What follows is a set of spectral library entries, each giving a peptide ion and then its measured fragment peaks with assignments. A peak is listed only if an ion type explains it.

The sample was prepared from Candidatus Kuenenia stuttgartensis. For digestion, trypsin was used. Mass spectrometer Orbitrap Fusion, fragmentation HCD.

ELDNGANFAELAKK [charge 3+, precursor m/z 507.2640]
120.082 524 F immonium
129.067 146 int(GA)
129.103 449 y1-H2O
130.087 129 y1-NH3
147.114 279 y1
200.141 999 int(AK)
201.125 139 int(LD-CO)
215.140 665 a2
225.125 358 b2-H2O
229.120 140 int(LD)
230.079 184 int(DN)
243.110 132 int(NGA)
243.135 98 b2
275.210 220 y2
287.100 192 int(DNG)
314.173 95 int(AEL)
340.152 92 b3-H2O
346.247 255 y3
403.745 92 y7²⁺
459.332 285 y4
460.766 192 y8²⁺
511.218 183 b5-H2O
524.796 307 y10²⁺
570.365 115 y5-H2O
573.305 117 y11-NH3²⁺
581.818 132 y11²⁺
588.375 460 y5
630.819 280 y12-NH3²⁺
639.332 167 y12²⁺
659.413 764 y6
806.482 461 y7
903.499 115 y8-NH3
920.526 461 y8
991.564 86 y9
1048.585 122 y10
Probability correct: 99%

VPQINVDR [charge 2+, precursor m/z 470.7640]
158.093 15 y1-NH3
169.135 115 a2
175.120 252 y1
197.130 122 b2
198.125 106 int(PQ-CO)
226.120 433 int(PQ)
228.136 15 int(IN)
273.121 26 y2-NH3
290.148 62 y2
307.178 22 b3-H2O
325.189 39 b3
339.205 73 int(PQI)
363.700 124 y6-H2O²⁺
372.706 22 y6²⁺
389.217 66 y3
412.719 320 y7-NH3²⁺
421.232 999 y7²⁺
453.248 24 int(PQIN)
486.233 51 y4-NH3
503.260 399 y4
552.317 19 b5
599.318 18 y5-NH3
616.345 956 y5
667.345 31 int(PQINVD)
726.394 58 y6-H2O
727.377 225 y6-NH3
744.404 770 y6
841.458 303 y7
Probability correct: 99%

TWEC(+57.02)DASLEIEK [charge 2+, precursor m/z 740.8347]
129.103 52 y1-H2O
130.087 36 y1-NH3
147.114 90 y1
159.092 77 W immonium
215.140 29 int(LE-CO)
243.135 38 int(LE)
258.146 90 y2-H2O
260.141 999 a2
270.125 52 b2-H2O
276.157 110 y2
288.136 693 b2
316.131 45 int(WE)
330.168 34 int(SLE)
347.104 33 int(C(+57.02)DA)
389.241 146 y3
417.179 98 b3
500.274 54 y4-H2O
518.285 152 y4
631.370 130 y5
681.801 51 y11-NH3²⁺
718.402 236 y6
789.439 256 y7
904.467 300 y8
1064.498 592 y9
1175.531 207 y10-H2O
1193.541 977 y10
Probability correct: 99%

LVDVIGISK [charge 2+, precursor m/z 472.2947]
129.103 52 y1-H2O
130.087 13 y1-NH3
143.119 28 int(IG-CO)
147.114 40 y1
171.114 29 int(IG)
185.166 999 a2
187.109 74 int(VD-CO)
201.125 13 int(IS)
213.161 214 b2
215.104 113 int(VD)
216.136 53 y2-H2O
234.146 253 y2
258.146 30 int(GIS)
270.183 29 int(VIG)
284.199 21 int(IGI)
310.178 10 b3-H2O
314.173 29 int(VDV)
328.189 199 b3
347.231 79 y3
357.215 40 y7-H2O²⁺
371.231 25 int(IGIS)
383.268 11 int(VIGI)
385.211 418 int(DVIG)
386.242 12 y4-H2O
399.263 28 a4
404.253 341 y4
427.258 19 b4
499.327 15 y5-H2O
517.338 267 y5
597.365 12 b6
616.407 153 y6
713.424 36 y7-H2O
714.408 10 y7-NH3
731.434 931 y7
830.504 201 y8
Probability correct: 99%

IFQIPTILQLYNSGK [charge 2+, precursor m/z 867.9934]
120.081 119 F immonium
233.166 210 a2
261.161 276 b2
389.220 973 b3
568.275 126 y5
681.359 149 y6
809.418 121 y7
922.503 174 y8
1233.689 999 y11
Probability correct: 99%

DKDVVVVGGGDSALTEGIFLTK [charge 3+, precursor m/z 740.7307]
129.103 72 y1-H2O
147.114 96 y1
171.150 89 int(VV-CO)
199.145 77 int(VV)
203.104 50 int(TE-CO)
215.140 50 int(LT)
231.099 51 int(TE)
244.131 55 b2
248.162 227 y2
287.100 117 int(GGGD)
288.121 51 int(TEG)
314.173 71 int(DVV)
318.183 66 int(GIF)
343.199 42 int(KDV)
359.158 112 b3
361.246 191 y3
401.205 43 int(LTEG)
413.242 82 int(DVVV)
442.268 41 int(KDVV)
458.227 171 b4
502.298 42 y9-H2O²⁺
508.316 354 y4
529.300 61 a5
539.286 50 b5-H2O
557.296 279 b5
621.401 78 y5
628.370 67 a6
656.365 355 b6
678.422 524 y6
755.434 271 b7
789.455 77 y7-H2O
807.466 464 y7
812.456 46 b8
890.502 58 y8-H2O
908.514 999 y8
1003.587 86 y9-H2O
1021.598 447 y9
1041.527 64 b11
1092.635 100 y10
1110.548 66 b12-H2O
1128.559 53 b12
1179.669 55 y11
1181.587 76 b13-H2O
1199.597 215 b13
1312.681 41 b14
Probability correct: 99%